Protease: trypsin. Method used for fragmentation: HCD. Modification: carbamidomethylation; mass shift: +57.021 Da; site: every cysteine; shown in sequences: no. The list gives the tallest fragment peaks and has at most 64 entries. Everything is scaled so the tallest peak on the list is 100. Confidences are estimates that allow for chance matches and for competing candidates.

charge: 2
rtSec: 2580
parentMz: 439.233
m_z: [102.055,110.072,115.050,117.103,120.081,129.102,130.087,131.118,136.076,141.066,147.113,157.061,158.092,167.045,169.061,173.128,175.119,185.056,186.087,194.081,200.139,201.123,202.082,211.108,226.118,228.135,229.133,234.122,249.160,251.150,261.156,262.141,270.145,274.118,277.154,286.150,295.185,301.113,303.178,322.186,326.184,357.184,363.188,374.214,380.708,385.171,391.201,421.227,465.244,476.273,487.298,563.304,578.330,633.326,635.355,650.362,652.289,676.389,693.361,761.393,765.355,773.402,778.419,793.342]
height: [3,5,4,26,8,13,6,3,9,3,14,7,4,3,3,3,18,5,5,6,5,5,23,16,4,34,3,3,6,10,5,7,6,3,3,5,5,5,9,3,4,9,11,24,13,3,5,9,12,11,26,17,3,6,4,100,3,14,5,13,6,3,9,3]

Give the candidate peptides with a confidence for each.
{"SNLSLTDK": "very strong"}

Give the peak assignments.
ion	m/z
y1	147.113
y2	262.141
y3	363.188
y4	476.273
y5	563.304
y6	676.389
b2	202.082
y1-H2O	129.102
y1-NH3	130.087
y7-NH3	773.402
b2-NH3	185.056
b4-NH3	385.171
Likely also present: ANDIGFNK, charge 2, m/z 439.72; its peaks: b2 186.087, y2 261.156, b3 301.113, y4 465.244, y5 578.330, y6 693.361